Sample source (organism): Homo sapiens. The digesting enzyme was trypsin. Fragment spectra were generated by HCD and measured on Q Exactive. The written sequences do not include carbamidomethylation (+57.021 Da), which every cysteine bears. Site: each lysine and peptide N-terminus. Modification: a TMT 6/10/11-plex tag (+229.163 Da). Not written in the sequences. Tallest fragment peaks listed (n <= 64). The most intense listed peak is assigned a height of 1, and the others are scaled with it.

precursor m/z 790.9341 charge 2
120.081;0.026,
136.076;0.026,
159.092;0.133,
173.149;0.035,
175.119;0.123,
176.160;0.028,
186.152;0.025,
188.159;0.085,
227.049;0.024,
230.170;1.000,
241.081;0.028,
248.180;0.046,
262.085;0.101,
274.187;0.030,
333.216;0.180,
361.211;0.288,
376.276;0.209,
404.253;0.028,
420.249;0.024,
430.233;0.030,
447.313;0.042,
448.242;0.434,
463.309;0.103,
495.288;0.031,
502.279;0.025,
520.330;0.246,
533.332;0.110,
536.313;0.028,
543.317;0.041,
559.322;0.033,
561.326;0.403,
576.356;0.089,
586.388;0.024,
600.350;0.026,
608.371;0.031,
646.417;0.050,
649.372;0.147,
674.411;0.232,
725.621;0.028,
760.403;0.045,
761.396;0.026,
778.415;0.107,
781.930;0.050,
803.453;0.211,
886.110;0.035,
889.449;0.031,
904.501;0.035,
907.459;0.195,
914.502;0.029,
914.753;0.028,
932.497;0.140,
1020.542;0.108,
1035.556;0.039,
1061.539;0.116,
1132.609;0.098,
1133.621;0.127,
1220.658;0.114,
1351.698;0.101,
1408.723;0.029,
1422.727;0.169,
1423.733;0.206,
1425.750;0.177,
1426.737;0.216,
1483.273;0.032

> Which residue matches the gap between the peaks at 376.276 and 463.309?
For a gap of 87.033, the match is serine (S), with residue mass 87.032.

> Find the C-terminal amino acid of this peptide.
It is lysine (K).

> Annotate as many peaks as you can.
m/z 230.170: tag ion
m/z 333.216: a1
m/z 361.211: b1
m/z 376.276: y1
m/z 420.249: a2
m/z 430.233: b2-H2O
m/z 448.242: b2
m/z 463.309: y2
m/z 520.330: y3
m/z 533.332: a3
m/z 543.317: b3-H2O
m/z 561.326: b3
m/z 646.417: a4
m/z 649.372: y4
m/z 674.411: b4
m/z 760.403: y5-H2O
m/z 761.396: y5-NH3
m/z 778.415: y5
m/z 781.930: prec-H2O(2+)
m/z 803.453: b5
m/z 889.449: y6-H2O
m/z 904.501: a6
m/z 907.459: y6
m/z 932.497: b6
m/z 1020.542: y7
m/z 1061.539: b7
m/z 1133.621: y8
m/z 1220.658: y9

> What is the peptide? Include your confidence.
MSLIEEEGSK, probability 0.99

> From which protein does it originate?
Glycogen phosphorylase, liver form (PYGL, P06737), residues 429 to 438.

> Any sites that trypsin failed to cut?
Count: 0.

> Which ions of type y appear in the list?
y1, y2, y3, y4, y5, y6, y7, y8 and y9.